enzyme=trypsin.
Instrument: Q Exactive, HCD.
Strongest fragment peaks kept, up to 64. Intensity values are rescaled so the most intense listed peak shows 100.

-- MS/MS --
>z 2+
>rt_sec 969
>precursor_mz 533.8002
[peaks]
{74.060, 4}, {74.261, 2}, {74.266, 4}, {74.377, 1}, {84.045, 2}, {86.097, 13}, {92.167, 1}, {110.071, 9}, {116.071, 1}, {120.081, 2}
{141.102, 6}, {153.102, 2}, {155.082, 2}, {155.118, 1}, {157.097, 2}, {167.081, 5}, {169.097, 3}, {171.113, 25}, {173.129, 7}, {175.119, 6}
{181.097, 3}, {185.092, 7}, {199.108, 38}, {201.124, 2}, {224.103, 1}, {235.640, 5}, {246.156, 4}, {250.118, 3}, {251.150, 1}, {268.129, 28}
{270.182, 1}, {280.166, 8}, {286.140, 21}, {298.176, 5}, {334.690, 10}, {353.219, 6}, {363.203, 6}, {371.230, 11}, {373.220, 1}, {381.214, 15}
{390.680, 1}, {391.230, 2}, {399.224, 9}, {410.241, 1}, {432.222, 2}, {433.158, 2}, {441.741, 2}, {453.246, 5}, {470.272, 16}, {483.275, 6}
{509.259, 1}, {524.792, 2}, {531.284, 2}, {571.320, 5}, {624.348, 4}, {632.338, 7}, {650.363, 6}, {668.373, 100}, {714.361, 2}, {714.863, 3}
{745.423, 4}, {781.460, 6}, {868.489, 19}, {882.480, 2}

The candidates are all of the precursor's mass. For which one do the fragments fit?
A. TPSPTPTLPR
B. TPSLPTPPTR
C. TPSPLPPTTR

Answer: B

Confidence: 99%
Annotated peaks:
| m/z | ion |
|---|---|
| 668.37 | y6 |
| 199.11 | b2 |
| 268.13 | b3-H2O |
| 171.11 | a2 |
| 286.14 | b3 |
| 868.49 | y8 |
| 470.27 | y4 |
| 381.21 | b4-H2O |
| 86.10 | imm. L/I |
| 371.23 | a4 |
| 334.69 | y6²⁺ |
| 399.22 | b4 |
| 280.17 | int PSL-H2O |
| 185.09 | int PS |
| 173.13 | int SL-CO |
| 483.28 | y9²⁺ |
| 650.36 | y6-H2O |
| 781.46 | y7 |
| 175.12 | y1 |
| 167.08 | int PS-H2O |
| 298.18 | int PSL |
| 453.25 | y4-NH3 |
| 571.32 | y5 |
| 74.06 | a1 |
| 181.10 | b2-H2O |
| 524.79 | precursor-H2O²⁺ |
| 157.10 | int PS-CO |
| 201.12 | int SL |
| 391.23 | y7²⁺ |
| 373.22 | y3 |